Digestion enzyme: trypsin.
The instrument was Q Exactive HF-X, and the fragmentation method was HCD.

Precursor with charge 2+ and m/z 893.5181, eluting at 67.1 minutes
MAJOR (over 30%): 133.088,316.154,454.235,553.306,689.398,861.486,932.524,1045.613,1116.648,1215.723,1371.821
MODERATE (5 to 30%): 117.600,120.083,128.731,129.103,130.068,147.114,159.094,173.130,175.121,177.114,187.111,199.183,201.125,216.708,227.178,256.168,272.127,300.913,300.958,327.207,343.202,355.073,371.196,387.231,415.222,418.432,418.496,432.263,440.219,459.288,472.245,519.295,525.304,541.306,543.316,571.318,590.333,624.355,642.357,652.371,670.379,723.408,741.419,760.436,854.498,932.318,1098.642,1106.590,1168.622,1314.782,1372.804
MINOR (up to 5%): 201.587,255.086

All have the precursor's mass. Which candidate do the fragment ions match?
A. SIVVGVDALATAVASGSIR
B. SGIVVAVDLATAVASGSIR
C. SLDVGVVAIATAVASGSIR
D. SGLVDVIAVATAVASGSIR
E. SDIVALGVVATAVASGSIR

Candidate C: SLDVGVVAIATAVASGSIR. How many b and y ions match? 14 for A, 11 for B, 21 for C, 13 for D and 12 for E.

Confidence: high
Fragment assignments:
| m/z | ion |
|---|---|
| 173.130 | a2 |
| 175.121 | y1 |
| 201.125 | b2 |
| 256.168 | int VGV |
| 272.127 | int DVG |
| 316.154 | b3 |
| 327.207 | int GVVA |
| 343.202 | int ATAV |
| 371.196 | int DVGV |
| 415.222 | b4 |
| 432.263 | y4 |
| 454.235 | b5-H2O |
| 472.245 | b5 |
| 519.295 | y5 |
| 543.316 | a6 |
| 553.306 | b6-H2O |
| 571.318 | b6 |
| 590.333 | y6 |
| 652.371 | b7-H2O |
| 670.379 | b7 |
| 689.398 | y7 |
| 723.408 | b8-H2O |
| 741.419 | b8 |
| 760.436 | y8 |
| 854.498 | b9 |
| 861.486 | y9 |
| 932.524 | y10 |
| 1045.613 | y11 |
| 1098.642 | y12-H2O |
| 1116.648 | y12 |
| 1215.723 | y13 |
| 1314.782 | y14 |
| 1371.821 | y15 |